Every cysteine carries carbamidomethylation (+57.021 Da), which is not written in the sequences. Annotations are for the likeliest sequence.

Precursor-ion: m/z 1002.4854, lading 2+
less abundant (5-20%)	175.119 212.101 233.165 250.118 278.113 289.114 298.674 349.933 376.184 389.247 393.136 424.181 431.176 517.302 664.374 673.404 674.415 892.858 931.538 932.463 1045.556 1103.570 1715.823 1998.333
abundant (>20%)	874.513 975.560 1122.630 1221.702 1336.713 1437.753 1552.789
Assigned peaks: 175.12 -> y1+, 250.12 -> int(NY-CO), 278.11 -> int(NY), 289.11 -> b3+, 389.25 -> y3+, 393.14 -> int(NYD), 431.18 -> int(DTDV), 517.30 -> y4+, 664.37 -> y5+, 874.51 -> y7+, 975.56 -> y8+, 1122.63 -> y9+, 1221.70 -> y10+, 1336.71 -> y11+, 1437.75 -> y12+, 1552.79 -> y13+
Best hit: SSNYDTDVFTPIFQTIR, confident, 99%
Modifications: none | Formula: C90H134N22O30 | Calculated mass: 2002.9636 Da | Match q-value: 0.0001 | Source protein: Alanine--tRNA ligase (ALA1, A0A1L9UII1) | Protein's organism: Aspergillus brasiliensis | Neutral mass: 2002.956 Da | Residues the ladder does not order: S1-N3, P11-I12, T15-I16

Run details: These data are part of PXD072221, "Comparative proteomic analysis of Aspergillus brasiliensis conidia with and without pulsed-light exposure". In terms of species, the sample is from Aspergillus brasiliensis CBS 101740. Sample conditions: strain: CBS 101740; material: conidia; treatment: untreated control; dose: 0 J/cm2. Protein cleavage by trypsin. The instrument used was Q Exactive HF.